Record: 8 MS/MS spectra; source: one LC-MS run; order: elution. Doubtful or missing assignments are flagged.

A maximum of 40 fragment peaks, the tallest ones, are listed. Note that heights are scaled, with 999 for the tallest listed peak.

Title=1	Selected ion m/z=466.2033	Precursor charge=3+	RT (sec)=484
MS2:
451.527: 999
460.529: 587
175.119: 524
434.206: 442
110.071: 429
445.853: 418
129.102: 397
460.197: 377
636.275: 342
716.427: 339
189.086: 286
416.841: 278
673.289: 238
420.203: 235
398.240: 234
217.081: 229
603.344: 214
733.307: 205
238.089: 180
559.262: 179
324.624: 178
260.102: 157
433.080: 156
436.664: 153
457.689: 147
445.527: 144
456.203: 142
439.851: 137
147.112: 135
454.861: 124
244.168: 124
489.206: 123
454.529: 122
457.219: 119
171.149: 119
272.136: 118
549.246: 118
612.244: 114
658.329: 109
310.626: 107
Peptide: NTKHEISEMNR plus a calcium ion in place of two protons (+37.947 Da), site not determined (90%)
Annotation: 110.071 [Imm-H] | 175.119 [y1] | 272.136 [y2-NH3] | 324.624 [b5^2] | 420.203 [y3] | 460.197 [precursor-H2O^3] | 460.529 [precursor-NH3^3] | 489.206 [b8^2] | 549.246 [y4] | 636.275 [y5]

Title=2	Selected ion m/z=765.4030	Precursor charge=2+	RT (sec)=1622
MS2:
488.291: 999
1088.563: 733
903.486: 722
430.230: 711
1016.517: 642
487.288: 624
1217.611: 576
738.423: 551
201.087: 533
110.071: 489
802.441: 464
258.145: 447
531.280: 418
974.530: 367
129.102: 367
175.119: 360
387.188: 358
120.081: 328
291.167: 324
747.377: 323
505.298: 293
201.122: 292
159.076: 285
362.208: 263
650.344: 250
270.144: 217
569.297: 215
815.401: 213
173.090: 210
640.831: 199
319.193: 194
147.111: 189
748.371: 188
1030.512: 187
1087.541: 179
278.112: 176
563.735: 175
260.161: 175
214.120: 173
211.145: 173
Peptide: TGVELSKPTHFTVN (80%)
Annotation: 110.071 [Imm-H] | 120.081 [Imm-F] | 159.076 [b2] | 214.120 [y2-H2O] | 258.145 [b3] | 387.188 [b4] | 569.297 [b6-H2O] | 640.831 [b12-H2O^2] | 815.401 [y7]

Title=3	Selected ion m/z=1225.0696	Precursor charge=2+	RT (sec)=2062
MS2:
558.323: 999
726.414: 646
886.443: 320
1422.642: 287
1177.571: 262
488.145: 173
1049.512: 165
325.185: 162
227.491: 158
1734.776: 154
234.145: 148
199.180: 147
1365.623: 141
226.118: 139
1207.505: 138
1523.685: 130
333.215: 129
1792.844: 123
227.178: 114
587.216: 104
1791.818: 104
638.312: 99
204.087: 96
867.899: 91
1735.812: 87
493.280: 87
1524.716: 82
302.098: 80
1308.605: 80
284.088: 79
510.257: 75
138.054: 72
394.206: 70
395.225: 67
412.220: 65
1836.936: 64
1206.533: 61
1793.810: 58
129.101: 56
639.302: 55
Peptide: LLEGDEGPNTGGMGAYC(cam)PAPQVSK via the M+1 peak (99%)
Monoisotopic mass: 2447.1097 Da
Bond coverage: 14 of 23
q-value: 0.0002
Annotation: 129.101 [y1-H2O] | 199.180 [a2] | 226.118 [int(PQ)] | 227.178 [b2] | 234.145 [y2] | 284.088 [int(EGD-H2O)] | 302.098 [int(EGD)] | 325.185 [int(PQV)] | 333.215 [y3] | 394.206 [int(PAPQ)] | 395.225 [b4-H2O] | 412.220 [int(PQVS)] | 493.280 [int(PAPQV)] | 510.257 [b5-H2O] | 558.323 [y5] | 639.302 [b6-H2O] | 726.414 [y7] | 867.899 [y17^2] | 886.443 [y8] | 1049.512 [y9] | 1177.571 [y11] | 1308.605 [y12] | 1365.623 [y13] | 1422.642 [y14] | 1523.685 [y15] | 1734.776 [y17] | 1791.818 [y18]

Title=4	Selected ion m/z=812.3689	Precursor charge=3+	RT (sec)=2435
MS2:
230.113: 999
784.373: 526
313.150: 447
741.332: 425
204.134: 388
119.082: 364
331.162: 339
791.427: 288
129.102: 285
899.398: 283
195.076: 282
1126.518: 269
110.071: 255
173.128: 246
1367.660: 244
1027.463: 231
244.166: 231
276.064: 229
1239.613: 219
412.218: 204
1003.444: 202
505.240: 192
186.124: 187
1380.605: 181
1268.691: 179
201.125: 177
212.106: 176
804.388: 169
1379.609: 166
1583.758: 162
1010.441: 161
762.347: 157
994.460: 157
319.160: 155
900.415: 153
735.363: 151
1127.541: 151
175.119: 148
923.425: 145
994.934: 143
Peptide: TQTVC(cam)N(deam)FTDGALVQHQEWDGK (95%)
Monoisotopic mass: 2434.0859 Da
Precursor error: -0.4 ppm
Bond coverage: 14 of 20
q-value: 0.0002
Annotation: 110.071 [Imm-H] | 129.102 [y1-H2O] | 173.128 [int(TV-CO)] | 186.124 [y2-H2O] | 201.125 [int(TV)] | 204.134 [y2] | 212.106 [b2-H2O] | 230.113 [b2] | 276.064 [int(C(cam)N(deam))] | 313.150 [b3-H2O] | 319.160 [y3] | 331.162 [b3] | 412.218 [b4-H2O] | 505.240 [y4] | 762.347 [y6] | 899.398 [y7] | 923.425 [y16^2] | 994.934 [y17-NH3^2] | 1003.444 [y17^2] | 1010.441 [y8-NH3] | 1027.463 [y8] | 1126.518 [y9] | 1239.613 [y10] | 1367.660 [y12] | 1583.758 [y14]

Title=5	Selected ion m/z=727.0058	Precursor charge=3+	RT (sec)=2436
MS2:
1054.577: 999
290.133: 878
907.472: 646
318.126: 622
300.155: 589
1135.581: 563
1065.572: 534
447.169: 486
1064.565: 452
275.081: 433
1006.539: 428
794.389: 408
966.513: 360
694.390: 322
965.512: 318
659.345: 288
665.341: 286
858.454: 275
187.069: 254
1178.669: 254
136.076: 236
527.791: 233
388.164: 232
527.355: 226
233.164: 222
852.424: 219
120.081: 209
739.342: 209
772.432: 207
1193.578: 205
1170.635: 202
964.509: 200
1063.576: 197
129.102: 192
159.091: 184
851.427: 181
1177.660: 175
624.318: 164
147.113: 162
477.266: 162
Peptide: unidentified

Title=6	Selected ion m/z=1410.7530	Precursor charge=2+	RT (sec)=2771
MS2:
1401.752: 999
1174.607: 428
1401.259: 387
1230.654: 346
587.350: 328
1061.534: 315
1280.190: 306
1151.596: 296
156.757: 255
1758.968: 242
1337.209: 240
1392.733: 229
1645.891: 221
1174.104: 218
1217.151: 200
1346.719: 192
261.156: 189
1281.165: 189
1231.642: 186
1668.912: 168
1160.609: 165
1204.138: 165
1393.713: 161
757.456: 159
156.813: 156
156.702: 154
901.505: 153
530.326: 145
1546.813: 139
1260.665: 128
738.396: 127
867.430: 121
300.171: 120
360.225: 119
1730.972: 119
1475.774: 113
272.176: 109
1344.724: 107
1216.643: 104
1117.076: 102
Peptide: WLLSHTEQRPQVAVIC(cam)GSGLGGLVNK via the M+1 peak (99%)
Monoisotopic mass: 2818.4912 Da
Bond coverage: 18 of 25
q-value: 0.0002
Annotation: 261.156 [y2] | 272.176 [a2] | 300.171 [b2] | 360.225 [y3] | 530.326 [y5] | 587.350 [y6] | 738.396 [b6] | 757.456 [y8] | 867.430 [b7] | 901.505 [y10] | 1061.534 [y11] | 1117.076 [b20^2] | 1151.596 [b9] | 1160.609 [y22^2] | 1174.104 [b22^2] | 1174.607 [y12] | 1204.138 [y23^2] | 1230.654 [b23^2] | 1231.642 [b10-NH3] | 1260.665 [y24^2] | 1280.190 [b24^2] | 1337.209 [b25^2] | 1344.724 [y14] | 1401.259 [precursor-H2O^2] | 1401.752 [precursor-NH3^2] | 1475.774 [b12] | 1546.813 [b13] | 1645.891 [b14] | 1668.912 [y17] | 1730.972 [a15] | 1758.968 [b15]

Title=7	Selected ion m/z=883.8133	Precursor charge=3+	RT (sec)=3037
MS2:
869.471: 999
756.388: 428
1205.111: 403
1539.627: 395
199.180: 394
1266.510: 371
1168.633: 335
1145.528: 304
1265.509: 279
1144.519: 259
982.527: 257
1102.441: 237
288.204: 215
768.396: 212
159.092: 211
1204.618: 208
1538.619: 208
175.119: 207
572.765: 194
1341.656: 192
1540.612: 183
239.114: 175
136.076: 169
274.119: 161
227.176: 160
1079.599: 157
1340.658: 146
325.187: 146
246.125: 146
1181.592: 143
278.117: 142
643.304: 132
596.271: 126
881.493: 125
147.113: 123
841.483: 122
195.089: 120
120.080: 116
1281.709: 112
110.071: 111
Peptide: RDEELILPINSSLSVTLHQDQLK via the M+1 peak (85%)
Monoisotopic mass: 2647.4181 Da
Bond coverage: 10 of 22
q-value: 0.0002
Annotation: 110.071 [Imm-H] | 147.113 [y1] | 325.187 [int(PIN)] | 643.304 [b5] | 756.388 [b6] | 768.396 [y6] | 869.471 [b7] | 881.493 [y7] | 982.527 [y8] | 1079.599 [b9] | 1168.633 [y10] | 1281.709 [y11]

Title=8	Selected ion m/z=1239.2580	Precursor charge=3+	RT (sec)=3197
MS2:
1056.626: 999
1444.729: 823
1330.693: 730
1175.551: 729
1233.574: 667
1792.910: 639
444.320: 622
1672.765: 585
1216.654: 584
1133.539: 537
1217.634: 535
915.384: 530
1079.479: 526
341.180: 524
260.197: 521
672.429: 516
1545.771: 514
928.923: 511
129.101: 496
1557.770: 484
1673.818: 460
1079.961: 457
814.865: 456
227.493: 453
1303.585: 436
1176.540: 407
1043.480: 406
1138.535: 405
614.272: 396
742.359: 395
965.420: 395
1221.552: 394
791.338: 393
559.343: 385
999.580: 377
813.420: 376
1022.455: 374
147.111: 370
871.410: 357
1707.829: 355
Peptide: WDPDKTGDKPHMQTYEIDLNNC(cam)GPMVLDALIK via the M+1 peak (75%); or WDPDKTGDKPHMQTYEIDLN(deam)NC(cam)GPMVLDALIK (10%)
Annotation (top candidate): 129.101 [y1-H2O] | 147.111 [y1] | 260.197 [y2] | 341.180 [int(PDK)] | 444.320 [y4] | 559.343 [y5] | 672.429 [y6] | 915.384 [b8] | 965.420 [b16^2] | 999.580 [y9] | 1043.480 [b9] | 1056.626 [y10] | 1079.479 [b18^2] | 1216.654 [y11] | 1330.693 [y12] | 1444.729 [y13]

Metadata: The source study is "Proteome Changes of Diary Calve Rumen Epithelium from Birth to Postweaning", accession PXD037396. Species: Bos taurus. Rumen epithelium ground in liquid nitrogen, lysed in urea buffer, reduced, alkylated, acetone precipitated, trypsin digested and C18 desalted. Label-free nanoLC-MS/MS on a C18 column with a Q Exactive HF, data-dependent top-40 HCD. Sample details: strain: Holstein; material: rumen epithelium. Digestion was done with trypsin. The instrument in this experiment was Q Exactive HF; ions were fragmented by HCD.